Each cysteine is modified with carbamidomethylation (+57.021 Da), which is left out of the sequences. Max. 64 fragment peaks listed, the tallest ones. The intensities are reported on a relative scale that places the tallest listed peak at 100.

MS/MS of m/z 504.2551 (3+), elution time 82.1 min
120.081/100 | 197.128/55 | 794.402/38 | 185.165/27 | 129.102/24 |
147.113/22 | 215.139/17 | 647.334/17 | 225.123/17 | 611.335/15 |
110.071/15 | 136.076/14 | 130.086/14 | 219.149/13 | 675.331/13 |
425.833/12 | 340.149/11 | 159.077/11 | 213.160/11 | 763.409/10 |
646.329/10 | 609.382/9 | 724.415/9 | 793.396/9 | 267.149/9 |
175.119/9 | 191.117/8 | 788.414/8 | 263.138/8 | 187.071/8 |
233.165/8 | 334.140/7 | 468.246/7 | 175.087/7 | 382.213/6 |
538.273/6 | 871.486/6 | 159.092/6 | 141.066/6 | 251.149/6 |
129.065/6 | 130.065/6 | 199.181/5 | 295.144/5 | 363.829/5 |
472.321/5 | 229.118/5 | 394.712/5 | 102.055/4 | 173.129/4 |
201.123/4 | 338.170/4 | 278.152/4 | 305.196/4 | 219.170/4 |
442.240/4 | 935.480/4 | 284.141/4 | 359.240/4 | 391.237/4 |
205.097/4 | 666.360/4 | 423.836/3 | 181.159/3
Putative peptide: ELDAFFLHM[+15.9949]LMK
Reliability: very high, 98%
Alternatives: none found
Modified residues: oxidation on M9; Molecular formula: C70H107N15O18S2; Monoisotopic mass: 1509.7360 Da; Precursor error: +4.9 ppm; Matched intensity: 45%; Bond coverage: 7 of 11; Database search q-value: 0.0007; Protein: Secretagogin (SCGN, O76038); Position in protein: 36-47; Residues whose order the peaks leave open: E1-F5
Interpreted peaks: 147.113 is y1, 278.152 is y2, 391.237 is y3, 538.273 is y4, 675.331 is y5, 338.170 is y5++, 788.414 is y6, 394.712 is y6++, 935.480 is y7, 468.246 is y7++, 129.102 is y1-H2O, 130.086 is y1-NH3, 611.335 is y5-CH4SO, 724.415 is y6-CH4SO, 871.486 is y7-CH4SO, 225.123 is b2-H2O, 340.149 is b3-H2O, 102.055 is a1, 215.139 is a2, 334.140 is internal DAF, 110.071 is Imm-H, 120.081 is Imm-F

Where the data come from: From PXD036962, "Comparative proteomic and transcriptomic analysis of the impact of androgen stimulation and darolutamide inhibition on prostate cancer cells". The sample was obtained from Homo sapiens. The sample: strain: VCaP; material: prostate cancer cell line. Protease used: trypsin. Which instrument and fragmentation? Q Exactive Plus and HCD.